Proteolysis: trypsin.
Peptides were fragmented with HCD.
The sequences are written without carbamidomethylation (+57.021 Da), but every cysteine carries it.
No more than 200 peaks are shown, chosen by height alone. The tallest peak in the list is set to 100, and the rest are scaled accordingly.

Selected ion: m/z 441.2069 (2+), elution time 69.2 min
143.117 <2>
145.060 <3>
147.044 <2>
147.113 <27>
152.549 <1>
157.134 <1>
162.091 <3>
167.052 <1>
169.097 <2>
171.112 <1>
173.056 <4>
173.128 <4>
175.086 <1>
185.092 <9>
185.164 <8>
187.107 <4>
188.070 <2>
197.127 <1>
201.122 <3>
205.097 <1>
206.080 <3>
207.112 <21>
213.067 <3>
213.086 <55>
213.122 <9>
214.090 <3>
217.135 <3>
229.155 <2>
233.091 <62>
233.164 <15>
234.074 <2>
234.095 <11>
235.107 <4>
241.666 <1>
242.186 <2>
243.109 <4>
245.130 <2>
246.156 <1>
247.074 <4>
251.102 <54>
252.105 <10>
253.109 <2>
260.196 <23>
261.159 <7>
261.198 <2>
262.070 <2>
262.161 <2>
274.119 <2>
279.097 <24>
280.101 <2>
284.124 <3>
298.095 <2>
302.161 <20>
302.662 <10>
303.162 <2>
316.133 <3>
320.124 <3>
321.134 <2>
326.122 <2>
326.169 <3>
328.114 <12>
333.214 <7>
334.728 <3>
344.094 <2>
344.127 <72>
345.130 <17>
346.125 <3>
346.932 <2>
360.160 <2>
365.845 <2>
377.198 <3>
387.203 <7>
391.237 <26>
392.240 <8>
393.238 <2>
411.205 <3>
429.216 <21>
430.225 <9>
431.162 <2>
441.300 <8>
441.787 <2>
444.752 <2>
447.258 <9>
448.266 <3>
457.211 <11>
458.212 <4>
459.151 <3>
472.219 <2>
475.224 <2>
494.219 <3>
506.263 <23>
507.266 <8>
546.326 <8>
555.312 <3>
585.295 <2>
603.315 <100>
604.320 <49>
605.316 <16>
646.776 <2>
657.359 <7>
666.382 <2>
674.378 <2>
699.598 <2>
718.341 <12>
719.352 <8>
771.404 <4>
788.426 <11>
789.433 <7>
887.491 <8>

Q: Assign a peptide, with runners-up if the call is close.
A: YDPDMLK, 0.99

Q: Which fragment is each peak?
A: 603.315 (y5+), 344.127 (int. PDM), 251.102 (a2+), 604.320 (y5+ 13C), 147.113 (y1+), 391.237 (y3+), 279.097 (b2+), 260.196 (y2+), 506.263 (y4+), 302.161 (y5++), 345.130 (int. PDM 13C), 718.341 (y6+), 328.114 (int. DPD), 457.211 (int. PDML), 302.662 (y5++ 13C), 252.105 (a2+ 13C), 392.240 (y3+ 13C), 507.266 (y4+ 13C), 458.212 (int. PDML 13C), 459.151 (int. DPDM), 303.162 (y5++ 13C2), 280.101 (b2+ 13C), 360.160 (int. DML), 242.186 (y2-H2O+), 261.198 (y2+ 13C), 253.109 (a2+ 13C2)

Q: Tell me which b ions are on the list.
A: b2.

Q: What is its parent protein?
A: HD family phosphohydrolase (AZI87_14175, A0A161PAW6, Bdellovibrio bacteriovorus), residues 296 to 302 (shared; other genes: 3).